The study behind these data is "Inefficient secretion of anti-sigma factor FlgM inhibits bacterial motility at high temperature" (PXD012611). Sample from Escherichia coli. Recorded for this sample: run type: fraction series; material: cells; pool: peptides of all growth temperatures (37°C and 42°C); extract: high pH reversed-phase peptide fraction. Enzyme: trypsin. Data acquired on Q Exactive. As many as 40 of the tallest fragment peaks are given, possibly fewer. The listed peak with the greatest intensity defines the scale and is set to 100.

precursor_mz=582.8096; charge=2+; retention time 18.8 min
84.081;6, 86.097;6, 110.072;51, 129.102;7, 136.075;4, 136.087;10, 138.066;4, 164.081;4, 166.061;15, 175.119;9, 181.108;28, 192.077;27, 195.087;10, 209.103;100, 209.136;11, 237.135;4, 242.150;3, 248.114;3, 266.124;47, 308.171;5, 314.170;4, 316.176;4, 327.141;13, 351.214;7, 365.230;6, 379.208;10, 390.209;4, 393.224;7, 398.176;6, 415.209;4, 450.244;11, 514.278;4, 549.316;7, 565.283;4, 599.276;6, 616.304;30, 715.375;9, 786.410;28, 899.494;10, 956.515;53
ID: AHGIAVPENTR - firm
Modified residues: none
Chemical formula: C49H81N17O16
Theoretical neutral mass: 1163.6047 Da
Precursor mass error: -0.1 ppm
Intensity explained: 75%
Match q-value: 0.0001
Protein match: 2-dehydropantoate 2-reductase (panE, Q8XE72)
Organism: Escherichia coli
Order taken from the database: A1-H2, P7-E8, N9-T10
Identified fragments:
* 209.103 = b2+
* 956.515 = y9+
* 110.072 = imm(H)
* 266.124 = b3+
* 616.304 = y5+
* 181.108 = a2+
* 786.410 = y7+
* 450.244 = b5+
* 899.494 = y8+
* 195.087 = internal-HG
* 379.208 = b4+
* 715.375 = y6+
* 175.119 = y1+
* 351.214 = a4+
* 549.316 = b6+
* 86.097 = imm(L/I)
* 599.276 = y5-NH3+
* 308.171 = internal-HGI
* 390.209 = y3+
* 242.150 = internal-GIA
* 248.114 = b3-H2O+